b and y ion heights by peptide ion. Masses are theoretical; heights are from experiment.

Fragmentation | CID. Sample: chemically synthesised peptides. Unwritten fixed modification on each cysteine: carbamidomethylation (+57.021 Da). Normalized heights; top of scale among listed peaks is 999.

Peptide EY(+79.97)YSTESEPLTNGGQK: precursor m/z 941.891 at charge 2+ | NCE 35
373.080 90 b2
389.214 140 y4
503.257 110 y5
515.762 20 y10++
536.143 90 b3
580.283 20 y11++
604.305 140 y6
623.175 60 b4
630.807 20 y12++
717.389 10 y7
724.223 110 b5
814.442 999 y8
853.265 390 b6
877.369 30 y15++
1030.516 260 y10
1069.340 400 b8
1159.559 80 y11
1166.393 20 b9
1260.607 50 y12
1279.477 110 b10
1347.639 70 y13
1380.524 60 b11
1494.567 20 b12
1510.702 20 y14
1551.589 10 b13

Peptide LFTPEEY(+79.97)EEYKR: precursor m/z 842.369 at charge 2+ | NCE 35
261.160 20 b2
362.207 40 b3
466.277 40 y3
484.200 10 y6++
548.721 10 y7++
595.320 20 y4
613.242 60 y8++
661.769 999 y9++
712.292 519 y10++
717.345 20 b6
724.362 30 y5
785.827 30 y11++
960.375 10 b7
967.392 60 y6
1096.435 60 y7
1218.460 10 b9
1225.477 20 y8
1322.530 210 y9
1423.578 30 y10
1509.619 10 b11

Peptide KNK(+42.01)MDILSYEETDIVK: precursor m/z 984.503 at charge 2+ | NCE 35
359.265 90 y3
413.251 70 b3
474.292 120 y4
542.264 20 y9++
544.291 110 b4
568.294 20 b9++
575.340 150 y5
598.806 10 y10++
632.816 40 b10++
655.348 30 y11++
659.318 350 b5
697.337 30 b11++
704.383 200 y6
712.861 20 y12++
747.861 50 b12++
772.402 410 b6
778.382 20 y13++
805.374 180 b13++
833.425 270 y7
861.916 60 b14++
863.434 30 y14++
885.486 579 b7
911.451 70 b15++
920.456 380 y15++
972.518 220 b8
996.488 220 y8
1083.520 999 y9
1135.582 200 b9
1196.604 719 y10
1264.624 150 b10
1309.689 589 y11
1393.667 120 b11
1424.716 390 y12
1494.714 90 b12
1555.756 270 y13
1609.741 160 b13
1722.825 130 b14
1725.862 110 y14
1821.894 100 b15
1839.904 70 y15

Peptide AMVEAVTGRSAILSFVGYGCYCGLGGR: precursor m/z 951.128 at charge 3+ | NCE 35
289.162 80 y3
402.246 30 y4
431.196 10 b4
459.267 170 y5
502.233 20 b5
537.274 20 b11++
581.742 70 y10++
593.816 90 b12++
601.301 60 b6
610.253 120 y11++
619.298 250 y6
650.358 100 b13++
659.787 120 y12++
693.874 80 b14++
702.349 140 b7
733.321 50 y13++
759.371 60 b8
767.408 80 b15++
776.837 50 y14++
782.361 190 y7
816.943 420 b16++
833.379 60 y15++
845.453 290 b17++
889.921 40 y16++
915.472 190 b9
925.440 30 y17++
926.985 460 b18++
942.392 320 y8
999.414 749 y9
1002.504 20 b10
1035.511 190 b20++
1047.006 20 y19++
1073.541 70 b11
1075.517 30 y20++
1117.043 240 b21++
1126.041 10 y21++
1162.477 230 y10
1175.575 10 y22++
1186.625 170 b12
1197.058 390 b22++
1211.094 20 y23++
1219.498 639 y11
1225.569 110 b23++
1275.615 10 y24++
1282.111 999 b24++
1299.709 130 b13
1310.621 370 b25++
1318.567 140 y12
1339.132 110 b26++
1386.741 50 b14
1465.635 30 y13
1533.809 40 b15
1552.667 40 y14
1632.878 90 b16
1689.899 30 b17
1852.963 20 b18

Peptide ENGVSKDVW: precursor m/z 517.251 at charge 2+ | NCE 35
205.097 999 y1
244.093 49 b2
301.114 33 b3
304.166 49 y2
365.672 16 b7++
367.198 33 y6++
395.708 65 y7++
400.183 115 b4
415.206 33 b8++
419.193 16 y3
452.730 49 y8++
487.215 33 b5
547.287 98 y4
634.320 802 y5
730.337 33 b7
733.388 65 y6
790.409 229 y7
829.405 540 b8
904.452 33 y8

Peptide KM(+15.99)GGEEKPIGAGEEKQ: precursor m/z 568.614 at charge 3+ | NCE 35
195.594 20 b4++
275.171 30 y2
276.138 30 b2
388.684 10 b7++
390.181 10 b4
404.214 90 y3
416.214 60 y8++
437.210 40 b8++
464.740 360 y9++
493.752 150 b9++
519.223 300 b5
522.263 20 b10++
528.788 50 y10++
533.257 50 y4
557.782 290 b11++
586.292 30 b12++
590.278 80 y5
593.309 110 y11++
648.266 110 b6
650.814 240 b13++
657.830 20 y12++
661.315 60 y6
686.341 30 y13++
714.852 270 y14++
715.335 270 b14++
718.337 320 y7
776.361 220 b7
779.383 999 b15++
788.370 749 y15++
831.421 50 y8
928.473 150 y9
986.498 20 b9

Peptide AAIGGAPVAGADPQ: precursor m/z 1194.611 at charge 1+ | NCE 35
359.156 10 y3
441.246 10 b6
487.215 10 y5
538.298 20 b7
558.252 110 y6
637.367 160 b8
708.404 200 b9
754.373 440 y8
765.425 60 b10
825.410 40 y9
836.462 240 b11
882.432 30 y10
939.453 130 y11
951.489 999 b12
1048.542 20 b13
1052.537 70 y12

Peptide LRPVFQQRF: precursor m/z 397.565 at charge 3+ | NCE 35
166.086 120 y1
225.627 30 y3++
233.660 30 b4++
270.192 90 b2
289.656 270 y4++
307.195 859 b5++
322.187 100 y2
363.190 240 y5++
367.245 20 b3
371.224 999 b6++
435.253 120 b7++
450.246 819 y3
461.251 100 y7++
466.314 579 b4
513.304 200 b8++
539.301 30 y8++
578.305 529 y4
613.382 210 b5
725.373 10 y5
741.441 20 b6

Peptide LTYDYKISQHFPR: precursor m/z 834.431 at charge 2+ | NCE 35
272.172 130 y2
378.202 10 b3
392.697 10 b6++
419.240 200 y3
442.741 30 y7++
493.229 100 b4
506.788 40 y8++
556.299 230 y4
588.320 450 y9++
645.833 130 y10++
656.293 100 b5
684.358 170 y5
698.848 20 b11++
727.365 370 y11++
747.375 20 b12++
771.390 999 y6
777.889 60 y12++
784.388 80 b6
884.474 659 y7
897.472 270 b7
984.504 50 b8
1012.569 330 y8
1112.562 60 b9
1175.632 200 y9
1249.621 150 b10
1290.659 80 y10
1396.690 180 b11
1453.722 30 y11

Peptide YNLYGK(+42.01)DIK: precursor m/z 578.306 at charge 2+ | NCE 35
260.197 130 y2
278.114 689 b2
375.224 80 y3
391.198 350 b3
439.753 60 y7++
496.774 30 y8++
545.329 60 y4
554.261 130 b4
602.351 779 y5
611.282 10 b5
765.414 999 y6
781.388 40 b6
878.498 869 y7
896.415 160 b7
992.541 110 y8
1009.499 60 b8

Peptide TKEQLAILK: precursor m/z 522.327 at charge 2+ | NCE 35
230.150 240 b2
260.197 130 y2
359.193 140 b3
373.281 90 y3
444.318 140 y4
471.803 270 y8++
487.251 30 b4
557.402 120 y5
600.335 50 b5
671.372 80 b6
685.461 330 y6
784.456 220 b7
814.503 999 y7
897.540 240 b8

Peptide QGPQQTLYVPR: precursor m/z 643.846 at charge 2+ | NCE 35
272.172 999 y2
371.240 631 y3
534.303 579 y4
551.306 579 y9++
579.817 105 y10++
647.388 53 y5
748.435 526 y6
753.389 53 b7
876.494 158 y7
916.452 105 b8
1015.521 263 b9

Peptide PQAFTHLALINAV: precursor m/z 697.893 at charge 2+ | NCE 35
226.119 40 b2
297.156 20 b3
303.166 180 y3
341.669 30 b6++
398.211 30 b7++
416.250 80 y4
433.730 80 b8++
444.224 20 b4
476.285 40 y9++
490.272 250 b9++
529.334 80 y5
545.272 20 b5
546.814 150 b10++
600.372 50 y6
603.835 390 b11++
639.354 999 b12++
682.331 50 b6
713.456 20 y7
795.415 150 b7
850.515 30 y8
866.452 300 b8
951.562 40 y9
979.536 380 b9
1092.620 899 b10
1098.631 20 y10
1169.668 60 y11
1206.663 20 b11

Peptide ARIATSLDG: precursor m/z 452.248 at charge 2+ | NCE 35
191.066 190 y2
206.637 10 b4++
228.146 20 b2
304.150 30 y3
341.230 20 b3
357.219 90 b7++
391.182 90 y4
412.267 100 b4
414.732 999 b8++
492.230 50 y5
513.314 150 b5
600.346 80 b6
676.351 20 y7
713.430 400 b7